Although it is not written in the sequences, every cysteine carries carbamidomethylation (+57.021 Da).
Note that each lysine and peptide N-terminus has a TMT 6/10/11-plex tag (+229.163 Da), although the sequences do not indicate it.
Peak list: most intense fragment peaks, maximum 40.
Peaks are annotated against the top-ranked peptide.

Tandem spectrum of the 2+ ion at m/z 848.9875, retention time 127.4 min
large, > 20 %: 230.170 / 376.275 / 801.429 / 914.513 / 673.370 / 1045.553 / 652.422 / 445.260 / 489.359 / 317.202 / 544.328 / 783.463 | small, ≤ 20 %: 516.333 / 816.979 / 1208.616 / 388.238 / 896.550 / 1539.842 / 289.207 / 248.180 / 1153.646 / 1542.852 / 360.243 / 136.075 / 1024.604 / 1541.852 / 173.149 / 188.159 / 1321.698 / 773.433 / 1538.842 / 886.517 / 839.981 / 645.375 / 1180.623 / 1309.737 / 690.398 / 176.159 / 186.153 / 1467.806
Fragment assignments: 376.28 (y1 +K); 489.36 (y2 +I); 652.42 (y3 +Y); 783.46 (y4 +M); 896.55 (y5 +L); 1024.60 (y6 +Q); 1153.65 (y7 +E); 1309.74 (y9 +GV); 317.20 (b1 +S); 388.24 (b2 +A); 445.26 (b3 +G); 544.33 (b4 +V); 673.37 (b5 +E); 801.43 (b6 +Q); 914.51 (b7 +L); 1045.55 (b8 +M); 1208.62 (b9 +Y); 1321.70 (b10 +I); 289.21 (a1); 360.24 (a2); 516.33 (a4); 645.38 (a5); 773.43 (a6); 886.52 (a7); 1180.62 (a9); 839.98 (precursor-H2O++); 136.08 (immonium Y); 230.17 (tag ion)
Sequences that fit:
1. SAGVEQLMYIK: 99%
Theoretical neutral mass: 1695.9635 Da
Explained intensity: 86%
Cleavages seen: 10 of 10
Protein match: Protein FAM50A (Fam50a, Q9WV03)
Protein's organism: Mus musculus
Neutral mass: 1695.960 Da
Order not fixed by the main ion series: none

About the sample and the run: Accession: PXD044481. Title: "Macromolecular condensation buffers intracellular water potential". Organism(s): Mus musculus. Primary mouse lung fibroblasts were adapted for two weeks to different temperatures and medium osmolarities to study proteome and phosphoproteome adaptation to changes in water potential. Ten samples (five conditions in duplicate) were TMT-labelled, pooled and fractionated. Conditions of this sample: material: primary lung fibroblasts; tmt channels: control, hypoosmotic, hyperosmotic, low temperature, high temperature (duplicates) mixed in one run. The proteins had been digested by trypsin. Fragmentation by HCD; spectra measured on Q Exactive.